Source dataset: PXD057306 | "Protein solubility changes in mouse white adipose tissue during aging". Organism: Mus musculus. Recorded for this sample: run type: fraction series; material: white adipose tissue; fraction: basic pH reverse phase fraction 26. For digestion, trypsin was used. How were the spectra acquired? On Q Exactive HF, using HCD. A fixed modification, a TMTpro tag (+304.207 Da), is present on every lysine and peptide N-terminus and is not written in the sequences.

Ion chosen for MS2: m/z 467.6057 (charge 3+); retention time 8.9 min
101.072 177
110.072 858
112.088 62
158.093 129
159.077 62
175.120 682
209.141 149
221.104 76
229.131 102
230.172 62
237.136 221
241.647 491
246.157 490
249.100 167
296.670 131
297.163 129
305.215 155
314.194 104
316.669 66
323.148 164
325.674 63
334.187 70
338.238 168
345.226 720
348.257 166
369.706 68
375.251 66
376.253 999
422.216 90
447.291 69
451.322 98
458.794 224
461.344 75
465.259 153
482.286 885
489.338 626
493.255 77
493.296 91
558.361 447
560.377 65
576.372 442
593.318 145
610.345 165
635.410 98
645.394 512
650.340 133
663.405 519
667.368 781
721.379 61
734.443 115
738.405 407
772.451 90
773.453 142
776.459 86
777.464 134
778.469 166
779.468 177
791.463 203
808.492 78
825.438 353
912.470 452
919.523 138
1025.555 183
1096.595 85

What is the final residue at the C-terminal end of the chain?
Arginine (R).

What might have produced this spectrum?
ALSSAGQHVAR
Probability correct: 99%
Other candidates: -

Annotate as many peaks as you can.
101.072 = imm(Q); 110.072 = imm(H); 112.088 = imm(R-NH3); 158.093 = y(1)-NH3; 159.077 = internal-SA; 175.120 = y(1); 209.141 = internal-HV-CO; 229.131 = y(2)-NH3; 237.136 = internal-HV; 241.647 = y(4)++; 246.157 = y(2); 297.163 = y(5)-NH3++; 305.215 = intact tag; 323.148 = internal-GQH; 325.674 = y(6)-NH3++; 334.187 = y(6)++; 345.226 = y(3); 348.257 = a(1); 369.706 = y(7)++; 376.253 = b(1); 422.216 = internal-GQHV; 461.344 = a(2); 465.259 = y(4)-NH3; 482.286 = y(4); 489.338 = b(2); 558.361 = b(3)-H2O; 576.372 = b(3); 593.318 = y(5)-NH3; 610.345 = y(5); 635.410 = a(4); 645.394 = b(4)-H2O; 650.340 = y(6)-NH3; 663.405 = b(4); 667.368 = y(6); 721.379 = y(7)-NH3; 734.443 = b(5); 738.405 = y(7); 773.453 = b(6)-H2O; 791.463 = b(6); 825.438 = y(8); 912.470 = y(9); 919.523 = b(7); 1025.555 = y(10)

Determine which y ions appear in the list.
y1, y2, y3, y4, y5, y6, y7, y8, y9 and y10.